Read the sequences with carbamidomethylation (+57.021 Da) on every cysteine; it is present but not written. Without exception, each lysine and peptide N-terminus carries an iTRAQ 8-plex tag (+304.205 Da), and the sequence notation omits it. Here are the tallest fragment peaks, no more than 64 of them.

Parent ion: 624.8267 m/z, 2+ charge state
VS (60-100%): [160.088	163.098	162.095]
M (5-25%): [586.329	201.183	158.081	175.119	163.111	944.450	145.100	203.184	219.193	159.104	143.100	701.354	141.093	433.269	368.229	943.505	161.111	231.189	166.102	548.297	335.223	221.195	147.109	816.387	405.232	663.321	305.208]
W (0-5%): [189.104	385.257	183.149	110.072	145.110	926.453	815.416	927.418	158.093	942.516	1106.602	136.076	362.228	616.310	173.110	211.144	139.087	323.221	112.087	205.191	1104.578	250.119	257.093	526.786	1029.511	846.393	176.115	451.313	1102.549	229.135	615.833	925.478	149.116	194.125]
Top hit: QDDGGSPIR - confident
Theoretical neutral mass: 1247.6413 Da | Error: -1.9 ppm | Matched intensity: 17% | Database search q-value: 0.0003 | Source protein: Neural cell adhesion molecule 1 (NCAM1, P13591) | Species: Homo sapiens | Precursor neutral mass: 1247.639 Da
Fragment assignments:
ion	m/z
imm R-NH3	112.087
y1-NH3	158.093
y1	175.119
y3-NH3	368.229
y3	385.257
b1	433.269
b2	548.297
y6	586.329
precursor-H2O^2	615.833
precursor-NH3^2	616.310
b3	663.321
y7	701.354
y8	816.387
b6-H2O	846.393

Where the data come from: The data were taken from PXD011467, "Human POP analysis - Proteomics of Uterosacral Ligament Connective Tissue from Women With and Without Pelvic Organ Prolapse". The sample was sourced from Homo sapiens. Recorded for this sample: material: uterosacral ligament connective tissue. Protein digestion was performed with trypsin. The mass spectrometer was Q Exactive.